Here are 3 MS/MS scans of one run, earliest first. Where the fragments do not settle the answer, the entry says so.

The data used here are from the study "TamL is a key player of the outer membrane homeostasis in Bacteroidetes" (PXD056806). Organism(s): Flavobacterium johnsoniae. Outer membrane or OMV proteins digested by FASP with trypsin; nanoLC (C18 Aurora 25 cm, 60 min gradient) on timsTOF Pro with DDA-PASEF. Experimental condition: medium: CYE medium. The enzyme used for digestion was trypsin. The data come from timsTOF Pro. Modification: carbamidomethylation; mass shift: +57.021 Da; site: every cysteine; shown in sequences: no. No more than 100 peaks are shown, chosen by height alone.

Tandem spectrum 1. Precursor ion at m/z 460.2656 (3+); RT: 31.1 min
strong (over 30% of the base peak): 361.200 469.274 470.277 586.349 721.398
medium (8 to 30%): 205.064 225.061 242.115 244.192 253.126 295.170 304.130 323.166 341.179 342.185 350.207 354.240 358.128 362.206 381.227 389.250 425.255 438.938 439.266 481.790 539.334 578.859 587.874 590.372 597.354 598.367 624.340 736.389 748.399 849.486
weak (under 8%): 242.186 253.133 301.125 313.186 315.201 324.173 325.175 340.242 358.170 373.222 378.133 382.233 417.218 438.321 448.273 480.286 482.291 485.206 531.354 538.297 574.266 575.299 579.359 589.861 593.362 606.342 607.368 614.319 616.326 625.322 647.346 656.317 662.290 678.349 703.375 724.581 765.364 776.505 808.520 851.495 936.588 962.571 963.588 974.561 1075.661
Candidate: GM(ox)VIIKPGSVKPH
Confidence: firm
Could also be: n/a
Precursor neutral mass: 1377.775 Da
Interpreted peaks: 253.133 [y2], 381.227 [y3], 480.286 [y4], 624.340 [y6], 721.398 [y7], 361.200 [y7++], 849.486 [y8], 425.255 [y8++], 962.571 [y9], 481.790 [y9++], 1075.661 [y10], 587.874 [y11++], 205.064 [b2], 304.130 [b3], 417.218 [b4], 606.342 [y6-H2O], 703.375 [y7-H2O], 578.859 [y11-H2O++], 242.115 [int. PGS], 315.201 [int. SVK], 341.179 [int. PGSV], 469.274 [int. PGSVK], 382.233 [y3 isotope], 470.277 [int. PGSVK isotope], 482.291 [y9++ isotope], 579.359 [y11-H2O++ isotope]

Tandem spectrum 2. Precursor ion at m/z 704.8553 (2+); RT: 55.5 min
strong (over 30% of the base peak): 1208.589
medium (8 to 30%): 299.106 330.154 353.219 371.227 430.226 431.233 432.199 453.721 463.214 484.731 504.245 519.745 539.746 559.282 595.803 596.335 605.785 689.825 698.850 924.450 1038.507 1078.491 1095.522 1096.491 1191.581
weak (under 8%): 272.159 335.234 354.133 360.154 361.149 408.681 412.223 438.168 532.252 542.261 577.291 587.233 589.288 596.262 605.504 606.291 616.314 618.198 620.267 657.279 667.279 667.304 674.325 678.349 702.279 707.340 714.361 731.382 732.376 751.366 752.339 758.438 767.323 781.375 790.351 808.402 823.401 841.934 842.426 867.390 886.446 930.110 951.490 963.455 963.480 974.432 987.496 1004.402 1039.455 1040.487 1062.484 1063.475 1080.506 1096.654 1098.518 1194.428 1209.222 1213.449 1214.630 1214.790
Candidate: TVLGNT(-h2o)YTFPDAK
Confidence: tentative
Could also be: TVLGNTYT(-h2o)FPDAK [speculative]; TVLGNTYTFPD(-h2o)AK [speculative]
Precursor neutral mass: 1407.696 Da
Interpreted peaks, taking the likeliest candidate: 430.226 [y4], 577.291 [y5], 678.349 [y6], 924.450 [y8], 1038.507 [y9], 519.745 [y9++], 1095.522 [y10], 1208.589 [y11], 371.227 [b4], 731.382 [b7], 1191.581 [b11], 412.223 [y4-H2O], 559.282 [y5-H2O], 823.401 [y7-H2O], 453.721 [y8-H2O++], 1078.491 [y10-NH3], 539.746 [y10-NH3++], 595.803 [y11-H2O++], 353.219 [b4-H2O], 714.361 [b7-NH3], 360.154 [int. FPD], 361.149 [int. NT(-h2o)Y], 431.233 [y4 isotope]

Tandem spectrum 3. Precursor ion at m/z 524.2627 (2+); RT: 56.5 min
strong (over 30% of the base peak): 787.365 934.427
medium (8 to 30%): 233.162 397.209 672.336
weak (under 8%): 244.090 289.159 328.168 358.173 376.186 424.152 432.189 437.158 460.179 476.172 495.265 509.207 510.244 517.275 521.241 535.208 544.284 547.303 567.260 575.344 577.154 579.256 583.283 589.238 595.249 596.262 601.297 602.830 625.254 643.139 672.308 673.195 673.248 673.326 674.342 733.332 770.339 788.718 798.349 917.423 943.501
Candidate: LFDAGFSYK
Confidence: firm
Could also be: n/a
Precursor neutral mass: 1046.511 Da
Interpreted peaks: 397.209 [y3], 544.284 [y4], 601.297 [y5], 672.336 [y6], 787.365 [y7], 934.427 [y8], 376.186 [b3], 583.283 [y5-H2O], 770.339 [y7-NH3], 358.173 [b3-H2O], 233.162 [a2]